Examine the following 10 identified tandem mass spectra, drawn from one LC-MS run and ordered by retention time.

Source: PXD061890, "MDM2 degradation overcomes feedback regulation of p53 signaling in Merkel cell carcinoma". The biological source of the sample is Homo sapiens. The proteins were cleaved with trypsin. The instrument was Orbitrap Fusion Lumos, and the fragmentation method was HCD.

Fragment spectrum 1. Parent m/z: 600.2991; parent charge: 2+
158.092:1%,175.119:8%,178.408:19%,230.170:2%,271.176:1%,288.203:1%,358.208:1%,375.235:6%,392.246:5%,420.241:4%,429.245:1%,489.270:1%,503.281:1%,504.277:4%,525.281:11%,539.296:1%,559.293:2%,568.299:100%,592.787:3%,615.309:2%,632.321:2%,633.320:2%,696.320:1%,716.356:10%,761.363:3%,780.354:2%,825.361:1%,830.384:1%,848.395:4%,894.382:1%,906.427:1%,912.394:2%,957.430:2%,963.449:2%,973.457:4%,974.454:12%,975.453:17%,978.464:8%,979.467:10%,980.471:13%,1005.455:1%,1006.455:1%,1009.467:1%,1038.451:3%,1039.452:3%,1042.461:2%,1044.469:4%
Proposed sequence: (tmtpro)-DM(ox)EESIR
Confidence in the match: 0.99
Error: +1.0 ppm | Taxon: Homo sapiens
Assignments: y1-NH3 at 158.092 | y1 at 175.119 | y2-NH3 at 271.176 | y2 at 288.203 | y3-NH3 at 358.208 | y3 at 375.235 | a1 at 392.246 | b1 at 420.241 | b2-CH4SO at 503.281 | y4 at 504.277 | parent-CH4SO²⁺ at 568.299 | y5-H2O at 615.309 | b3-CH4SO at 632.321 | y5 at 633.320 | b3 at 696.320 | y6-CH4SO at 716.356 | b4-CH4SO at 761.363 | y6 at 780.354 | b4 at 825.361 | b5-CH4SO at 848.395 | b5-H2O at 894.382 | b5 at 912.394

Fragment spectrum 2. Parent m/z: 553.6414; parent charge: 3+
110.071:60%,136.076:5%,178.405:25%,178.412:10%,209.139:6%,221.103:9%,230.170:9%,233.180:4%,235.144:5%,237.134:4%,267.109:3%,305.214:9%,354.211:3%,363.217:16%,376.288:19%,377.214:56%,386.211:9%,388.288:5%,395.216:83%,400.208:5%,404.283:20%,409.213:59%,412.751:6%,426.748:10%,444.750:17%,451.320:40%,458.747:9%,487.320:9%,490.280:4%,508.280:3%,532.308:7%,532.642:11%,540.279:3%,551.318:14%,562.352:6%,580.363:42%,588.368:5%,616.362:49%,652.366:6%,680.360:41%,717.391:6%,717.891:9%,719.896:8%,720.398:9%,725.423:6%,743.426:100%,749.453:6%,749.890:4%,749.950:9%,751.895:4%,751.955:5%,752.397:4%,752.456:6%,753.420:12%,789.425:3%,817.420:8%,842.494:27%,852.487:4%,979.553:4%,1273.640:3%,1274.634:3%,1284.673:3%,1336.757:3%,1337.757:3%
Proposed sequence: (tmtpro)-VM(ox)EHVYEK(tmtpro)
Confidence in the match: 0.99
Error: +1.7 ppm | Taxon: Homo sapiens
Assignments: H immonium at 110.071 | Y immonium at 136.076 | int HV-CO at 209.139 | int HV at 237.134 | int EH at 267.109 | whole tag at 305.214 | a1 at 376.288 | b4-H2O²⁺ at 400.208 | b1 at 404.283 | b4²⁺ at 409.213 | y1 at 451.320 | b5²⁺ at 458.747 | b2-CH4SO at 487.320 | y5²⁺ at 490.280 | parent-CH4SO³⁺ at 532.308 | parent-CH4SO³⁺ 13C at 532.642 | b6²⁺ at 540.279 | b2 at 551.318 | y2-H2O at 562.352 | y2 at 580.363 | b3-CH4SO at 616.362 | a3 at 652.366 | b3 at 680.360 | y3 at 743.426 | b4-CH4SO at 753.420 | a4 at 789.425 | b4 at 817.420 | y4 at 842.494 | b5-CH4SO at 852.487 | y5 at 979.553

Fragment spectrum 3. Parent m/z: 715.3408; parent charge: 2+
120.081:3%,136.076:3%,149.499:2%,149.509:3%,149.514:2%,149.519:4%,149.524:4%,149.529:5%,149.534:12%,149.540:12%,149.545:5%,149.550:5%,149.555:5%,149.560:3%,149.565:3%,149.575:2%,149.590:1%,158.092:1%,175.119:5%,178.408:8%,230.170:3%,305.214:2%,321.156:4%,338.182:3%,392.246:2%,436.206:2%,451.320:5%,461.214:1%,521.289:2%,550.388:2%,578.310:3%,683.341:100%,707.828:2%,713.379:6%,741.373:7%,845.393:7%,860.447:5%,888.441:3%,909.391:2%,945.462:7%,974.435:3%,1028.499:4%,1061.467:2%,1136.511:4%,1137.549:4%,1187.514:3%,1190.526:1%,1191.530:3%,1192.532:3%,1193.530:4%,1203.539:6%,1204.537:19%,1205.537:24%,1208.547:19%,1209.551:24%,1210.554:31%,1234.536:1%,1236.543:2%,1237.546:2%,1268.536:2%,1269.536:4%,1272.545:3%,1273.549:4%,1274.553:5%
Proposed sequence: (tmtpro)-SEGYFGM(ox)YR
Confidence in the match: 0.90
Error: +0.1 ppm | Taxon: Homo sapiens
Assignments: F immonium at 120.081 | Y immonium at 136.076 | y1-NH3 at 158.092 | y1 at 175.119 | whole tag at 305.214 | y2-NH3 at 321.156 | y2 at 338.182 | b1 at 392.246 | b2 at 521.289 | b3 at 578.310 | parent-CH4SO²⁺ at 683.341 | a4 at 713.379 | b4 at 741.373 | y7-CH4SO at 845.393 | a5 at 860.447 | b5 at 888.441 | y7 at 909.391 | b6 at 945.462 | y8-CH4SO at 974.435 | b7-CH4SO at 1028.499 | b8-H2O at 1237.546

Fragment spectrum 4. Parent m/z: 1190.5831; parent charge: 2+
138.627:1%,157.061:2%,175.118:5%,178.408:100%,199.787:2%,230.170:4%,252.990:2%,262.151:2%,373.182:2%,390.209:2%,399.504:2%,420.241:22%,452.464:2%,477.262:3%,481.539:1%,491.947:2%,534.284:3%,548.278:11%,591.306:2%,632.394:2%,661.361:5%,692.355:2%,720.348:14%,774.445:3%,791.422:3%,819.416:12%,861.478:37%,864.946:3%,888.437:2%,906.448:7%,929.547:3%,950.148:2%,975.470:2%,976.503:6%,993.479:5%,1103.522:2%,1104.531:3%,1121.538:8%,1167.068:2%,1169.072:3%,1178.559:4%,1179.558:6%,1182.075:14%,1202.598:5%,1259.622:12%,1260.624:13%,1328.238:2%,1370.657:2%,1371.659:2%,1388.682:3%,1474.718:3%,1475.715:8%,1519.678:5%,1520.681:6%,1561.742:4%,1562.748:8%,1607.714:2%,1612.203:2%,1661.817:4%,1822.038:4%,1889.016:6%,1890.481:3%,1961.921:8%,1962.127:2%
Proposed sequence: (tmtpro)-DGGGEVSSQGPEDSLLGTQSR
Confidence in the match: 0.99
Error: +1.8 ppm | Taxon: Homo sapiens
Assignments: y1 at 175.118 | y2 at 262.151 | y3-NH3 at 373.182 | y3 at 390.209 | b1 at 420.241 | b2 at 477.262 | b3 at 534.284 | y5 at 548.278 | b4 at 591.306 | y6 at 661.361 | a5 at 692.355 | b5 at 720.348 | y7 at 774.445 | a6 at 791.422 | b6 at 819.416 | y8 at 861.478 | b7-H2O at 888.437 | b7 at 906.448 | b8-H2O at 975.470 | y9 at 976.503 | b8 at 993.479 | b9-H2O at 1103.522 | b9 at 1121.538 | b10 at 1178.559 | parent-NH3²⁺ at 1182.075 | y11 at 1202.598 | y12 at 1259.622 | y12 13C at 1260.624 | y13-NH3 at 1370.657 | y13-NH3 13C at 1371.659 | y14 at 1474.718 | b13 at 1519.678 | b13 13C at 1520.681 | y15 at 1561.742 | y15 13C at 1562.748

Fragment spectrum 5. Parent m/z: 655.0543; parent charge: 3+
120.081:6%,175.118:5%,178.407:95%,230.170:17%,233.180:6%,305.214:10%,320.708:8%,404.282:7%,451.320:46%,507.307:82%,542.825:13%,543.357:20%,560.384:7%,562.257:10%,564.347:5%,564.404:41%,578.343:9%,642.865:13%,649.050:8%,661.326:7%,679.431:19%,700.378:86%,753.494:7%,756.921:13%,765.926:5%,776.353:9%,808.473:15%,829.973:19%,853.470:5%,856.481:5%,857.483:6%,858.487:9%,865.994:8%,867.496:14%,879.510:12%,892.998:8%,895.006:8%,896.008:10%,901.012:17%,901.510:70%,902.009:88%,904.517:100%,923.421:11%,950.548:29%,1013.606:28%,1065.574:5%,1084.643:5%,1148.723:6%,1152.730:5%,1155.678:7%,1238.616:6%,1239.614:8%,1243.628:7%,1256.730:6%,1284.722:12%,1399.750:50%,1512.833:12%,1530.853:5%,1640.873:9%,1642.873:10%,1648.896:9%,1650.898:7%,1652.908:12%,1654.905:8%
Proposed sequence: (tmtpro)-VRPLQDAAEDLK(tmtpro)
Confidence in the match: 0.99
Error: +0.8 ppm | Taxon: Homo sapiens
Assignments: whole tag at 305.214 | b3-NH3²⁺ at 320.708 | b1 at 404.282 | y1 at 451.320 | b6²⁺ at 507.307 | b7²⁺ at 542.825 | b2-NH3 at 543.357 | b2 at 560.384 | y2 at 564.404 | b8²⁺ at 578.343 | b9²⁺ at 642.865 | parent-H2O³⁺ at 649.050 | y3 at 679.431 | b10²⁺ at 700.378 | b4-NH3 at 753.494 | b11²⁺ at 756.921 | y4 at 808.473 | y5 at 879.510 | y6 at 950.548 | b6 at 1013.606 | y7 at 1065.574 | b7 at 1084.643 | b8 at 1155.678 | a9 at 1256.730 | b9 at 1284.722 | b10 at 1399.750 | b11 at 1512.833

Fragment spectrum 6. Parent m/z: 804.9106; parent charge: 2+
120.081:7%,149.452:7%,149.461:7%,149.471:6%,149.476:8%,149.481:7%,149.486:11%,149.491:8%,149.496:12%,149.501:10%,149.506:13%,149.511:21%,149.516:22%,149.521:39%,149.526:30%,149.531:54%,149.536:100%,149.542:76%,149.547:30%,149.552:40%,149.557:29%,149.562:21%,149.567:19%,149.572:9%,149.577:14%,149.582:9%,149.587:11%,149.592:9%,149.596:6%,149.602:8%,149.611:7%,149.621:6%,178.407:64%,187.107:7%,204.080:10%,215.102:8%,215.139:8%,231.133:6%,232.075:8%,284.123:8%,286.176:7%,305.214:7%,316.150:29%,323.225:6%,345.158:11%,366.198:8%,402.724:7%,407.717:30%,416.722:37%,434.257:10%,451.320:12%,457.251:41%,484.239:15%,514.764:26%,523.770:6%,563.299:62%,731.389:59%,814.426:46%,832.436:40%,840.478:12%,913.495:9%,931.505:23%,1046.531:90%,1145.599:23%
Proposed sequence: (tmtpro)-EEPATVDVC(cam)ALT
Confidence in the match: 0.99
Error: +1.8 ppm | Taxon: Homo sapiens
Assignments: y2-H2O at 215.139 | y3-H2O at 286.176 | whole tag at 305.214 | int TVD at 316.150 | int C(cam)AL at 345.158 | b1 at 434.257 | int PATVD at 484.239 | b2 at 563.299 | b4 at 731.389 | b5-H2O at 814.426 | b5 at 832.436 | b6-H2O at 913.495 | b6 at 931.505 | b7 at 1046.531 | b8 at 1145.599

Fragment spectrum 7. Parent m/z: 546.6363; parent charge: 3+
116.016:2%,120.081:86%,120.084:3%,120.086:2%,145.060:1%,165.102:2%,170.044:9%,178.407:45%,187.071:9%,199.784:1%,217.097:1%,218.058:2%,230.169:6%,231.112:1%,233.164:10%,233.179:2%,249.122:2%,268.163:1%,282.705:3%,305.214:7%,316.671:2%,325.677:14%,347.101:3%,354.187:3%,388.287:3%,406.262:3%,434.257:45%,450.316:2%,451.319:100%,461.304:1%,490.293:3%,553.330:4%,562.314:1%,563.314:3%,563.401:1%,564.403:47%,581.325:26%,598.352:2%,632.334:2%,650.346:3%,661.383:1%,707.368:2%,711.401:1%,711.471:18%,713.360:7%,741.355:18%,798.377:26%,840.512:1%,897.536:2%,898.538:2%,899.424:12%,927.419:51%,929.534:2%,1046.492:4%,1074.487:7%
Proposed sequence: (tmtpro)-EFC(cam)GEFLK(tmtpro)
Confidence in the match: 0.99
Error: +5.5 ppm | Taxon: Homo sapiens
Assignments: F immonium at 120.081 | int GE at 187.071 | int C(cam)G at 218.058 | y2²⁺ at 282.705 | whole tag at 305.214 | int C(cam)GE at 347.101 | a1 at 406.262 | b1 at 434.257 | y1 at 451.319 | a2 at 553.330 | b2-H2O at 563.314 | y2 at 564.403 | b2 at 581.325 | y3 at 711.471 | a3 at 713.360 | b3 at 741.355 | b4 at 798.377 | y4 at 840.512 | y5 at 897.536 | y5 13C at 898.538 | a5 at 899.424 | b5 at 927.419 | a6 at 1046.492 | b6 at 1074.487

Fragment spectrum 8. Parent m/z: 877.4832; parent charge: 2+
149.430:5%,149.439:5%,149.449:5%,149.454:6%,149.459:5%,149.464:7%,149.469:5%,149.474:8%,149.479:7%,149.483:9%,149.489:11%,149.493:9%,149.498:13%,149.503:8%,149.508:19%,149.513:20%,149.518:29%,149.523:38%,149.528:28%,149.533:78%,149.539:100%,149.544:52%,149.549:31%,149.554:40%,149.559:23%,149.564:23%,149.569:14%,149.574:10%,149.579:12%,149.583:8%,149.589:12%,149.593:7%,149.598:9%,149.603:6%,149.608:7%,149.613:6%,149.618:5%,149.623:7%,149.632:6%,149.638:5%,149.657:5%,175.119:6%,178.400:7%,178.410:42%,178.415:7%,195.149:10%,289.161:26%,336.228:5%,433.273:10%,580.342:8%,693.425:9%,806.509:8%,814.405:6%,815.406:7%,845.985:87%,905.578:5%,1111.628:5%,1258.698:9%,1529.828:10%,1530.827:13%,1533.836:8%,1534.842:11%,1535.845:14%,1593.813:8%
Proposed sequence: (tmtpro)-QFILVM(ox)NALDNR
Confidence in the match: 0.90
Error: +0.1 ppm | Taxon: Homo sapiens
Assignments: y1 at 175.119 | y2 at 289.161 | b1 at 433.273 | b2 at 580.342 | b3 at 693.425 | b4 at 806.509 | b5 at 905.578

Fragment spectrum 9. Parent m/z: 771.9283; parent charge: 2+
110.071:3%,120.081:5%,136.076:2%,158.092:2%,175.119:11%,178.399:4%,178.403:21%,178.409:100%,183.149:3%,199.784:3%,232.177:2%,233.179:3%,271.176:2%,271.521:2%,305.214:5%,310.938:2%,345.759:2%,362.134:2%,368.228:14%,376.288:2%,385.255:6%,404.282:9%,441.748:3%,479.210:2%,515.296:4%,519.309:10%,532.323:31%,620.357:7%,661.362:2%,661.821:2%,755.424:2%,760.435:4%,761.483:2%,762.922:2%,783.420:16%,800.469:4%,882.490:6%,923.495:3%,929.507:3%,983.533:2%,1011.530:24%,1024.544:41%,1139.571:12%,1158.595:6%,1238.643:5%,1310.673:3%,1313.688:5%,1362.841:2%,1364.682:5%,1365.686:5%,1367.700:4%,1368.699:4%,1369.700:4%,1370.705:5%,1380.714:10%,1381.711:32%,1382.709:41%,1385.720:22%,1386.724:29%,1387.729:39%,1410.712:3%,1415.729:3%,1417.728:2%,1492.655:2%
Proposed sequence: (tmtpro)-VDTYVEFPLR
Confidence in the match: 0.99
Error: +0.4 ppm | Taxon: Homo sapiens
Assignments: F immonium at 120.081 | Y immonium at 136.076 | y1-NH3 at 158.092 | y1 at 175.119 | y2-NH3 at 271.176 | whole tag at 305.214 | y3-NH3 at 368.228 | a1 at 376.288 | y3 at 385.255 | b1 at 404.282 | int DTYV at 479.210 | y4-NH3 at 515.296 | b2 at 519.309 | y4 at 532.323 | b3 at 620.357 | y5 at 661.362 | a4 at 755.424 | y6 at 760.435 | parent-H2O²⁺ at 762.922 | b4 at 783.420 | b5 at 882.490 | y7 at 923.495 | a6 at 983.533 | b6 at 1011.530 | y8 at 1024.544 | y9 at 1139.571 | b7 at 1158.595

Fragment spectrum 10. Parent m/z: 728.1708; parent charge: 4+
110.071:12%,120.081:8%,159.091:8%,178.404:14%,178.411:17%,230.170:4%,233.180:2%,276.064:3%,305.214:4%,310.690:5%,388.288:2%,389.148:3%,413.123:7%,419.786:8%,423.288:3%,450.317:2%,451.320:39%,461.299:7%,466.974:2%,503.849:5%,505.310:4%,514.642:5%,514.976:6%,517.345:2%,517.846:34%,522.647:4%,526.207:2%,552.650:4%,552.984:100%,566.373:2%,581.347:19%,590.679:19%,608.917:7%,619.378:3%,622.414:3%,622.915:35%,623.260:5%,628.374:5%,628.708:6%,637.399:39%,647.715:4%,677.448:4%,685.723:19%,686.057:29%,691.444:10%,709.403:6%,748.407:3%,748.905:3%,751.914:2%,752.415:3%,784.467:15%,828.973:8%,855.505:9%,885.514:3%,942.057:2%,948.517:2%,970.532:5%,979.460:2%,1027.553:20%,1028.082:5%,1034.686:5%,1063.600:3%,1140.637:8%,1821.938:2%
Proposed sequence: (tmtpro)-TK(tmtpro)PVPLHC(cam)DIIGDAFWK(tmtpro)
Confidence in the match: 0.99
Error: +3.0 ppm | Taxon: Homo sapiens
Assignments: H immonium at 110.071 | F immonium at 120.081 | W immonium at 159.091 | int C(cam)D at 276.064 | whole tag at 305.214 | y2-NH3²⁺ at 310.690 | int C(cam)DI at 389.148 | int HC(cam)D at 413.123 | b2²⁺ at 419.786 | y1 at 451.320 | b7³⁺ at 461.299 | b8³⁺ at 514.642 | b8³⁺ 13C at 514.976 | b4²⁺ at 517.846 | int LHC(cam)D at 526.207 | b9³⁺ at 552.984 | b5²⁺ at 566.373 | b10³⁺ at 590.679 | b6²⁺ at 622.915 | int PLHC(cam)D at 623.260 | b11³⁺ at 628.374 | b11³⁺ 13C at 628.708 | y2 at 637.399 | b13³⁺ at 685.723 | b13³⁺ 13C at 686.057 | b7²⁺ at 691.444 | b14³⁺ at 709.403 | y3 at 784.467 | b9²⁺ at 828.973 | y4 at 855.505 | b10²⁺ at 885.514 | b11²⁺ at 942.057 | y5 at 970.532 | y6 at 1027.553 | b13²⁺ at 1028.082 | b4 at 1034.686 | b14²⁺ at 1063.600 | y7 at 1140.637